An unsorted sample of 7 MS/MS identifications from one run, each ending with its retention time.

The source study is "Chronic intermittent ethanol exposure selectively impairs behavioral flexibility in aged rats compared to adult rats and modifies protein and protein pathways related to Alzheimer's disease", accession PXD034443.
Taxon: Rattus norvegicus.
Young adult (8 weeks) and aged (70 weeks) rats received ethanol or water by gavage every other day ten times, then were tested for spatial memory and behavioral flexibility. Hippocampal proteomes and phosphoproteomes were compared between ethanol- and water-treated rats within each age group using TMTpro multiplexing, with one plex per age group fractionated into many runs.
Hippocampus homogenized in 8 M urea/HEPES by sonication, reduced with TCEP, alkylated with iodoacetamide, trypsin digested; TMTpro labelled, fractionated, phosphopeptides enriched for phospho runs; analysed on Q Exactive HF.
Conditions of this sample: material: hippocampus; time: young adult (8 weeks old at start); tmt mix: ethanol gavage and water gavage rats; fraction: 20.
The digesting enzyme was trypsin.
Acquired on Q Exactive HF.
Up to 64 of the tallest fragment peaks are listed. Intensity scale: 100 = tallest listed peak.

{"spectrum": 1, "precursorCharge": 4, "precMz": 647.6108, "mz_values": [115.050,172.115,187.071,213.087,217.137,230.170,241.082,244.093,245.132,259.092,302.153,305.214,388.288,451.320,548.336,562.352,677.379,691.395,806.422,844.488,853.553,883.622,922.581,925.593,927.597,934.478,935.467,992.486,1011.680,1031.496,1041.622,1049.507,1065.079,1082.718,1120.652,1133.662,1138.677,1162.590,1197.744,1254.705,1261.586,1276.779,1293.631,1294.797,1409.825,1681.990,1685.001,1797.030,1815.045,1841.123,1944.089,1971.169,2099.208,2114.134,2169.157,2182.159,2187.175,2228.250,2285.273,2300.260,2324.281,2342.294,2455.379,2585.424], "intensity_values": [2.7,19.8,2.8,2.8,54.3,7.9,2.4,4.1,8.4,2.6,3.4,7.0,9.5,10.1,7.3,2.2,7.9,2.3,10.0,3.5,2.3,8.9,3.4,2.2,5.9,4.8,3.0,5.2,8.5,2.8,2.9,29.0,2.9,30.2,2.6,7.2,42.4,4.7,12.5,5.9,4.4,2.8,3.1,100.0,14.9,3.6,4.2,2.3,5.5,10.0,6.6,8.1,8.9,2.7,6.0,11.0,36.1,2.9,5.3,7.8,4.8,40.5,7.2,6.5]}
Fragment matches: y(1) (451.320); y(2) (883.622); y(3) (1011.680); y(4) (1082.718); y(5) (1197.744); y(6) (1294.797); y(7) (1409.825); y(9) (1971.169); b(2) (245.132); b(3) (302.153); b(9) (1293.631); y(6)-H2O (1276.779); a(2) (217.137); int. GG (115.050); int. GE (187.071); int. DP (213.087); int. EE-H2O (241.082); int. GGE (244.093); int. EE (259.092); int. K[TMTpro]D (548.336); int. EK[TMTpro] (562.352); int. EK[TMTpro]D (677.379); int. EEK[TMTpro] (691.395); int. EEK[TMTpro]D (806.422); int. PDAQK[TMTpro] (844.488); whole tag (305.214)
First choice: MLGGEEEK[TMTpro]DPDAQK[TMTpro]K[TMTpro]
Assignment confidence: very strong, 99%
Recorded at 34.5 min

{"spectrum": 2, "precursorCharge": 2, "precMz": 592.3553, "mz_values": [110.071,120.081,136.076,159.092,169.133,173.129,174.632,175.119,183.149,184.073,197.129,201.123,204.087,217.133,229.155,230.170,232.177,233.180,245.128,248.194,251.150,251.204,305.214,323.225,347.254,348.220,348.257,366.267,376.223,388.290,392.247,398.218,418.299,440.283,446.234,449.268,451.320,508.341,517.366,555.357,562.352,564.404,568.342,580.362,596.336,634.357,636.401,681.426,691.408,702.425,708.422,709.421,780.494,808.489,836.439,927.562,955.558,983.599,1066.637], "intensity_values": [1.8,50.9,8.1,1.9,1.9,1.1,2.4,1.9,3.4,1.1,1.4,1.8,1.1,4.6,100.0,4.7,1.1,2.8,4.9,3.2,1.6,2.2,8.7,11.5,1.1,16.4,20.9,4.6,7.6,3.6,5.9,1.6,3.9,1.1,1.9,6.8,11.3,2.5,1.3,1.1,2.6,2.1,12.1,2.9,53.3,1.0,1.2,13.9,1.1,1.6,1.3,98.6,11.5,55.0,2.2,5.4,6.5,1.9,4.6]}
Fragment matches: y(2) (229.155); y(3) (376.223); b(1) (392.247); b(2) (449.268); b(3) (596.336); b(4) (709.421); b(5) (808.489); b(6) (955.558); b(4)-H2O (691.408); a(3) (568.342); a(4) (681.426); a(5) (780.494); a(6) (927.562); int. FP-CO (217.133); int. FP (245.128); immonium F (120.081); whole tag (305.214)
First choice: [TMTpro]-SGFLVFPL
Assignment confidence: very strong, 98%
Recorded at 107.0 min

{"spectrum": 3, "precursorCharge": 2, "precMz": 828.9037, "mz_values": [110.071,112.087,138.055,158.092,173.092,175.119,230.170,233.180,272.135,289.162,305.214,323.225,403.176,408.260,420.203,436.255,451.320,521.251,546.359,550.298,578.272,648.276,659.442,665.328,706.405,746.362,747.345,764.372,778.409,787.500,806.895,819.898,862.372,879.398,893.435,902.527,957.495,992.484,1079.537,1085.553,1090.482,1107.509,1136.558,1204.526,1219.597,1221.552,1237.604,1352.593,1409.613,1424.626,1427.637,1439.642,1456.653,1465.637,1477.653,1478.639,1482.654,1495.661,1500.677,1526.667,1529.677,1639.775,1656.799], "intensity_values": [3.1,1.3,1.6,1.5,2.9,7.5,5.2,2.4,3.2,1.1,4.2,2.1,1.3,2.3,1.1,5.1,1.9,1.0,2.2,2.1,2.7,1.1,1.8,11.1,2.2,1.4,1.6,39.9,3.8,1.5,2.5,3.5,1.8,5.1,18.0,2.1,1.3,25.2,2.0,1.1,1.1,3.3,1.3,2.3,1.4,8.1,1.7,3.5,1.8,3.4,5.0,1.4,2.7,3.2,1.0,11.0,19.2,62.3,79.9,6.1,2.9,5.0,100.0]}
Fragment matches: y(1) (175.119); y(2) (289.162); y(3) (420.203); y(4) (521.251); y(5) (578.272); y(7) (764.372); y(8) (879.398); y(9) (992.484); y(10) (1107.509); y(11) (1221.552); b(1) (436.255); b(2) (550.298); b(3) (665.328); b(4) (778.409); b(5) (893.435); b(7) (1079.537); b(8) (1136.558); b(9) (1237.604); y(1)-NH3 (158.092); y(2)-NH3 (272.135); y(3)-NH3 (403.176); y(6)-NH3 (648.276); y(7)-H2O (746.362); y(7)-NH3 (747.345); y(8)-NH3 (862.372); y(10)-NH3 (1090.482); y(11)-NH3 (1204.526); b(9)-H2O (1219.597); a(1) (408.260); precursor-H2O++ (819.898); precursor (1656.799); immonium R-NH3 (112.087); whole tag (305.214)
First choice: [TMTpro]-MNDIDVSGTMNR
Assignment confidence: very strong, 99%
Recorded at 53.1 min

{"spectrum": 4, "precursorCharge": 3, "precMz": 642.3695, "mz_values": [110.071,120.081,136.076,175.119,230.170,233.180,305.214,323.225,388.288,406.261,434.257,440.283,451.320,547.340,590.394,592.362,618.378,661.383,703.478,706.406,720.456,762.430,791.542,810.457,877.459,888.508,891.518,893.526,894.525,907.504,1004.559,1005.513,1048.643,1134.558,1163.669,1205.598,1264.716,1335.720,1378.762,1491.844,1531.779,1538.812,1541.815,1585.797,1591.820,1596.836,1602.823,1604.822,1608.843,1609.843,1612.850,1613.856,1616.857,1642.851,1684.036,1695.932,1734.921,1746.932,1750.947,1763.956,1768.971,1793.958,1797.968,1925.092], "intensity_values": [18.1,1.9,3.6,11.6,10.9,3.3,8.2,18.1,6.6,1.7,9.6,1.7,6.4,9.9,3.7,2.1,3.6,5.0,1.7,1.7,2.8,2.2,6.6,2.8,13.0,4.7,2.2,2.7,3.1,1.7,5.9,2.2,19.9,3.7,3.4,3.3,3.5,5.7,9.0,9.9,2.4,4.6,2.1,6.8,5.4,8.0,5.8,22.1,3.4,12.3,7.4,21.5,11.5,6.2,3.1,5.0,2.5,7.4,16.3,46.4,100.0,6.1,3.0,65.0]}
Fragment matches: y(1) (175.119); y(4) (791.542); y(6) (1048.643); y(7) (1163.669); y(8) (1264.716); y(9) (1378.762); y(10) (1491.844); b(1) (434.257); b(2) (547.340); b(3) (661.383); b(4) (762.430); b(5) (877.459); b(6) (1005.513); b(7) (1134.558); b(8) (1205.598); y(2)-NH3 (590.394); y(3)-NH3 (703.478); a(1) (406.261); precursor (1925.092); whole tag (305.214)
First choice: [TMTpro]-EINTN[Deamidated]QEALK[TMTpro]R
Assignment confidence: very strong, 99%
Recorded at 39.1 min

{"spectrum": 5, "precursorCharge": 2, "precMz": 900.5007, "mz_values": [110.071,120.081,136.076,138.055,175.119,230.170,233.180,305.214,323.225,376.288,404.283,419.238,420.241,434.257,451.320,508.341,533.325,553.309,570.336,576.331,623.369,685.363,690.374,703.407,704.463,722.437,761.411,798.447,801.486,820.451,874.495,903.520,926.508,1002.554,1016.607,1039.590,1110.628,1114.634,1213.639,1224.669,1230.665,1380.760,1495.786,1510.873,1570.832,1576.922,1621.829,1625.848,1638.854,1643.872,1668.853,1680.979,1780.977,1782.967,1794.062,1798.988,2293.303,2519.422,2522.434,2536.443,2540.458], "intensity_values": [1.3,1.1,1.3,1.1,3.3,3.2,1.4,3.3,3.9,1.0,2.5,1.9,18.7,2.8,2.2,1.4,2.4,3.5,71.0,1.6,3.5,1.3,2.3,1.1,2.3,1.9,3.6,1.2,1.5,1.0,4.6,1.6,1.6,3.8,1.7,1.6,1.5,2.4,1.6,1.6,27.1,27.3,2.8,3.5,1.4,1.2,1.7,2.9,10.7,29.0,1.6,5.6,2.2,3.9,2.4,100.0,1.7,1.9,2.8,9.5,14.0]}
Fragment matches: y(1) (175.119); y(5) (570.336); y(6) (685.363); y(7) (798.447); y(8) (926.508); y(9) (1039.590); y(10) (1110.628); y(11) (1224.669); y(13) (1380.760); b(1) (420.241); b(3) (576.331); b(4) (690.374); b(5) (761.411); b(6) (874.495); b(7) (1002.554); b(9) (1230.665); y(5)-NH3 (553.309); b(9)-NH3 (1213.639); whole tag (305.214)
First choice: [TMTpro]-N[Deamidated]GVNALQLDPALNR
Assignment confidence: very strong, 99%
Recorded at 73.6 min

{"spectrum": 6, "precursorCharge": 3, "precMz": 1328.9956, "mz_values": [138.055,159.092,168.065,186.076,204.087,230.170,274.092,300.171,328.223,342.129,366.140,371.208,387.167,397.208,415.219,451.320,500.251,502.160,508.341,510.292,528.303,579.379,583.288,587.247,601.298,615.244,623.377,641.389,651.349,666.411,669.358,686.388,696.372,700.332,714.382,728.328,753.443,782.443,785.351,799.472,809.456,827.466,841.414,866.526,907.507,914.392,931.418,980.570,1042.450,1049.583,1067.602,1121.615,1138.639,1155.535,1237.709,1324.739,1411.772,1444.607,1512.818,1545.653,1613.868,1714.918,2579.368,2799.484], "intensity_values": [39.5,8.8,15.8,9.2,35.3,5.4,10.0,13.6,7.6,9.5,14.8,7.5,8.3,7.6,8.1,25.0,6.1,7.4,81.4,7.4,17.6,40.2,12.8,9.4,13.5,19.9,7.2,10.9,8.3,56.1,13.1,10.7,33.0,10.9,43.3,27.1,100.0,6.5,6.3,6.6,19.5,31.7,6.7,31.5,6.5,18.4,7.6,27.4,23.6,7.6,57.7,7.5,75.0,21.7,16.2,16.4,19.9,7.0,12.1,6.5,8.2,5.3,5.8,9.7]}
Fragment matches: y(1) (451.320); y(2) (508.341); y(3) (579.379); y(4) (666.411); y(5) (753.443); y(6) (866.526); y(7) (980.570); y(8) (1067.602); y(9) (1138.639); y(10) (1237.709); y(11) (1324.739); y(12) (1411.772); y(13) (1512.818); y(14) (1613.868); y(15) (1714.918); b(2) (300.171); b(3) (371.208); b(4) (500.251); b(5) (601.298); b(6) (714.382); b(7) (827.466); y(8)-H2O (1049.583); y(9)-NH3 (1121.615); b(5)-H2O (583.288); b(6)-H2O (696.372); b(7)-H2O (809.456); a(6) (686.388); a(7) (799.472); int. TLL (328.223); int. PED (342.129); int. WAE (387.167); int. AETL (415.219); int. PEDC[Carbamidomethyl] (502.160); int. PEDC[Carbamidomethyl]L (615.244); int. PEDC[Carbamidomethyl]LL (728.328); immonium W (159.092)
First choice: LWAETLLPEDC[Carbamidomethyl]LLGEQIC[Carbamidomethyl]ETTTSSVASNLSSAGK[TMTpro]
Assignment confidence: very strong, 99%
Recorded at 99.0 min

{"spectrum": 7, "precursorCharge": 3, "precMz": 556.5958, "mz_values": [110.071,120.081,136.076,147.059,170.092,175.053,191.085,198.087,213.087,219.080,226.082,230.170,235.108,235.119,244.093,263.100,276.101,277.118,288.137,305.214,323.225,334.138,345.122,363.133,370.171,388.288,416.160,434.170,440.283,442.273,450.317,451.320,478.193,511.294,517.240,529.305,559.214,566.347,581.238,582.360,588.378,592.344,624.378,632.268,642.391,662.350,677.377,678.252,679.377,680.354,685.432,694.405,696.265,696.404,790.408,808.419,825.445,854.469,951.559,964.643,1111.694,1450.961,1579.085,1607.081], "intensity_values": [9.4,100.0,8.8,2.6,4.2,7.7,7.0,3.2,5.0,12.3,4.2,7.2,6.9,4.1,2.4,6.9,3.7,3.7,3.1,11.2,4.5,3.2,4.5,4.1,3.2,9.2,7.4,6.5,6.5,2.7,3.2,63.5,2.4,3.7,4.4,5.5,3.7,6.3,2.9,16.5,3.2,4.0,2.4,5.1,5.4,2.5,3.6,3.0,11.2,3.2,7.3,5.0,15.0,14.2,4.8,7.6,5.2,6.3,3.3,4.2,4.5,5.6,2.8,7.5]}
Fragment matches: y(1) (451.320); y(2) (582.360); y(3) (696.404); y(4) (825.445); b(2) (219.080); b(3) (276.101); b(4) (363.133); b(5) (434.170); b(6) (581.238); b(7) (696.265); y(3)-NH3 (679.377); y(4)-NH3 (808.419); b(4)-H2O (345.122); b(5)-CH4SO (370.171); b(5)-H2O (416.160); b(6)-CH4SO (517.240); b(7)-CH4SO (632.268); b(7)-H2O (678.252); a(2) (191.085); int. EN-H2O (226.082); int. FD-CO (235.108); int. EN (244.093); int. FD (263.100); int. FE (277.118); int. AFD (334.138); immonium F (120.081); whole tag (305.214)
First choice: M[Oxidation]AGSAFDFENMK[TMTpro]
Assignment confidence: very strong, 99%
Recorded at 64.6 min